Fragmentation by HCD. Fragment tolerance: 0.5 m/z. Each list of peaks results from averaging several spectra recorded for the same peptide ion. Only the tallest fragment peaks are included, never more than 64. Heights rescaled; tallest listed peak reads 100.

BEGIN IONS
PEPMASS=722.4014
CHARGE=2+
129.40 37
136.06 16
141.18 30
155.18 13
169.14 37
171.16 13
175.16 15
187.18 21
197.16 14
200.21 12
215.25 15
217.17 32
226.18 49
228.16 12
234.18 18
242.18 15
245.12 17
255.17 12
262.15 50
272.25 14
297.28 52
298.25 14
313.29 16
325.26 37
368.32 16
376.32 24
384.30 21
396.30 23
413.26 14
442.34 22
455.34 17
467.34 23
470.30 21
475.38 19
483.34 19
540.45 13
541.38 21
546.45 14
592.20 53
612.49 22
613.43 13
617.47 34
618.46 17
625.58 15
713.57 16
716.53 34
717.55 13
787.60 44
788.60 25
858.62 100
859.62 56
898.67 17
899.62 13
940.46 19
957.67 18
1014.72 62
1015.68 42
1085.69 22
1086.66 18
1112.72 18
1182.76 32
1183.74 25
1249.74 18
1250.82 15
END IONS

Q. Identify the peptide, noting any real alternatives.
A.
1) FNPAGVAAVAAVAASK | confident, 99%

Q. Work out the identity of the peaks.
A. y4 = 376.32, y5 = 475.38, y6 = 546.45, y7 = 617.47, y8 = 716.53, y9 = 787.60, y10 = 858.62, y11 = 957.67, y12 = 1014.72, y13 = 1085.69, y14 = 1182.76, y14++ = 592.20, b2 = 262.15, b10 = 898.67, y2-NH3 = 217.17, b2-NH3 = 245.12, b4-NH3 = 413.26, b5-NH3 = 470.30, a2 or y2 = 234.18, p-H2O++ = 713.57, y7 M+1 = 618.46, y8 M+1 = 717.55, y9 M+1 = 788.60, y10 M+1 = 859.62, b10 M+1 = 899.62, y12 M+1 = 1015.68, y13 M+1 = 1086.66, y14 M+1 = 1183.74